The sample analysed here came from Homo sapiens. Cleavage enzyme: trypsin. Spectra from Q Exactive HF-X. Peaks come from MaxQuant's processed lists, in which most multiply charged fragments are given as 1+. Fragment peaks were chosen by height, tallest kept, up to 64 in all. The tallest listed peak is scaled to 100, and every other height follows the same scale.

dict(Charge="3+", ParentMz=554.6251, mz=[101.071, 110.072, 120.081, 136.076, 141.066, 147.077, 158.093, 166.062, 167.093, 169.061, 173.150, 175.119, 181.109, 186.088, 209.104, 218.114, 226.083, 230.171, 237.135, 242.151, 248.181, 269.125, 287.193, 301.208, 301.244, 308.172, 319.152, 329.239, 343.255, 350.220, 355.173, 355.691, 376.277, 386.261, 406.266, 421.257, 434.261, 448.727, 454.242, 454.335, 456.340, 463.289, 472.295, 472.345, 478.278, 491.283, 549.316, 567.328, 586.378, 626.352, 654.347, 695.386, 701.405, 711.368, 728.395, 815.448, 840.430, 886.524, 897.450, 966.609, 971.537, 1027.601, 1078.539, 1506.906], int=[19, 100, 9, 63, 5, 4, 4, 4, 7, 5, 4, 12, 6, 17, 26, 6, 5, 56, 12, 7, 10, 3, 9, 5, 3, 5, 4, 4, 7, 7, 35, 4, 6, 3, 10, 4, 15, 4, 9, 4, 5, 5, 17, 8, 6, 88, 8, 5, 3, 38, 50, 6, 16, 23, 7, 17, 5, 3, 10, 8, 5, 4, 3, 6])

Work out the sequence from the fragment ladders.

The precursor, m/z 554.6251 with charge state 3+, has neutral mass 1660.853 Da.

y-ion series, C-terminus onward, starting at 19.018 (water plus a proton):
y1 147.077: +128.059 = Q
y2 218.114: +71.037 = A
y3 355.173: +137.059 = H
y4 454.242: +99.069 = V
y5 567.328: +113.086 = L/I
y 695.386: +128.058 = perhaps Q, or A + G (order unknown)
Spacing between the final y ion and MH+: 966.47 = a gap that this step does not resolve

The b ions, taken from the N-terminus, build up from a proton (1.007):
b1 287.193: +286.186 = G with the terminal +229.16
b2 434.261: +147.068 = F
b3 491.283: +57.022 = G
b4 654.347: +163.064 = Y
b5 711.368: +57.021 = G

Across the two ladders, b 711.368 to the complement of y 695.386: 256.11 = maybe Q + Q

These singly charged ions give only part of the sequence: [TMT6plex]-GFGYG[256.11][128.058]LVHAQ. Leu and Ile weigh the same, so both are written L.

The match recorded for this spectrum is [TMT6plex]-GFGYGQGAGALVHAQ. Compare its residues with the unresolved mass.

256.11 Da is QGA, whose residues add up to 256.117.
128.058 Da is GA, whose residues add up to 128.059.
Whole peptide: calculated 1660.852 Da, measured 1660.853.

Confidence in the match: 99%
Identified fragments: 101.07 immonium Q, 110.07 immonium H, 120.08 immonium F, 136.08 immonium Y, 147.08 y1, 158.09 internal GQ-CO, 181.11 internal HA-CO, 186.09 internal GQ, 209.10 internal HA, 218.11 y2, 230.17 tag ion, 237.14 internal VH, 242.15 internal GAL, 287.19 b1, 308.17 internal VHA, 350.22 internal LVH, 355.17 y3, 406.27 a2, 421.26 internal ALVH, 434.26 b2, 454.24 y4, 463.29 a3, 491.28 b3, 567.33 y5, 626.35 a4, 654.35 b4, 695.39 y7, 711.37 b5